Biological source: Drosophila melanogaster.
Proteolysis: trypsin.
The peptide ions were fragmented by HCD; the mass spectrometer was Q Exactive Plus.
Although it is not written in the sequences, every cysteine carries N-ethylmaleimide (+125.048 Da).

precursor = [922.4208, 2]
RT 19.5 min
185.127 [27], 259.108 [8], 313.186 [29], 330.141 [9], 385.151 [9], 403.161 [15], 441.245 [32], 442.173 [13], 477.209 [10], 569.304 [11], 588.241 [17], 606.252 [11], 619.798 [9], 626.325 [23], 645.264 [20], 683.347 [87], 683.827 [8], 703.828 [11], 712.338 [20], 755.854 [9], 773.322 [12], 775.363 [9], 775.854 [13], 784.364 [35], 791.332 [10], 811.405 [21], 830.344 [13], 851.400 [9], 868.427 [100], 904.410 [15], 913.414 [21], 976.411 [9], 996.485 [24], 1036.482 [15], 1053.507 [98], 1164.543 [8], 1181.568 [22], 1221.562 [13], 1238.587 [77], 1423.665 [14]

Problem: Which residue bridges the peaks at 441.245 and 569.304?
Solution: That is a gap of 128.059, so it matches glutamine (Q) (residue mass 128.059).

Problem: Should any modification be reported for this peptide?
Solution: Yes. Mods: a heavy SILAC label on R18.

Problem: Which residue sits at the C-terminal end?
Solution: It is arginine (R).

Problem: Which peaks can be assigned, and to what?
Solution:
185.127,y1 +R[Label:13C(6)15N(4)]
313.186,y2 +Q
441.245,y3 +Q
569.304,y4 +Q
626.325,y5 +G
683.347,y6 +G
811.405,y7 +Q
868.427,y8 +G
996.485,y9 +Q
1053.507,y10 +G
1181.568,y11 +Q
1238.587,y12 +G
619.798,y12++
683.827,y13++ +Q
1423.665,y14 +G
712.338,y14++
755.854,y15++ +S
784.364,y16++ +G
606.252,b6
791.332,b8 +GQ
976.411,b10 +GQ
851.400,y8-NH3
1036.482,y10-NH3
1164.543,y11-NH3
1221.562,y12-NH3
703.828,y14-NH3++
775.363,y16-H2O++
775.854,y16-NH3++
259.108,b2-H2O
403.161,b4-H2O
588.241,b6-H2O
645.264,b7-H2O
773.322,b8-H2O
830.344,b9-H2O
913.414,prec-H2O++
330.141,int(GSGQ)

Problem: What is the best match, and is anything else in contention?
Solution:
  EFGSGQGQGQGQGGQQQR[Label:13C(6)15N(4)]: 0.99

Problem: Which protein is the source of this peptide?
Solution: LD07162p (vig, Q9V426), residues 136 to 153.